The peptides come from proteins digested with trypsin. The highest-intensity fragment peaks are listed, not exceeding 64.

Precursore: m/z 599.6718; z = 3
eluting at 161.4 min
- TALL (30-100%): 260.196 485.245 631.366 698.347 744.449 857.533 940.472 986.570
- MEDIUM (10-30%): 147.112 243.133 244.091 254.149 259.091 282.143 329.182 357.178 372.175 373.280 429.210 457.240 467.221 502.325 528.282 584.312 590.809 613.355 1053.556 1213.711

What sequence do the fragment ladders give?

A neutral mass of 1795.994 Da follows from the precursor at m/z 599.6718 with charge 3+.

y series, C-terminal residue first, counted from water plus a proton (19.018):
y1 147.112: +128.094 = K
y2 260.196: +113.084 = L/I
y3 373.280: +113.084 = L/I
y4 502.325: +129.045 = E
y5 631.366: +129.041 = E
y6 744.449: +113.083 = L/I
y7 857.533: +113.084 = L/I
y8 986.570: +129.037 = E
y 1213.711: +227.141 = possibly A + R, or L/I + N, or Q + V
MH+ minus the last y ion: 583.29 = residues not identified by this step

b series, reading in from the N-terminus, initial value a proton (1.007):
b 698.347: +697.340 = residues not identified by this step
b 940.472: +242.125 = possibly E + L/I, or K + N
b 1053.556: +113.084 = L/I

From b 698.347, y 1213.711 and the neutral mass: 114.05 = a gap consistent with N, or G + G
From b 698.347, y 986.570 and the neutral mass: 113.09 = L/I

What the steps support is <gap 583.29><gap 114.05>LELLEELLK; they leave the rest open. L is written for L/I.

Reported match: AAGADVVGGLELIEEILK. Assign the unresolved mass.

AAGADVV accounts for the 583.29 gap (calc. 583.297).
GG accounts for the 114.05 gap (calc. 114.043).
Whole peptide: calculated 1795.993 Da, measured 1795.994.

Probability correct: 99%
Peak identities:
147.112	y_1+
243.133	int. LE
244.091	int. GAD
259.091	int. EE
260.196	y_2+
357.178	int. GGLE
372.175	int. IEE
373.280	y_3+
467.221	b_6-H2O+
502.325	y_4+
613.355	y_5-H2O+
631.366	y_5+
698.347	b_9+
744.449	y_6+
857.533	y_7+
940.472	b_11+
986.570	y_8+
1053.556	b_12+
1213.711	y_11+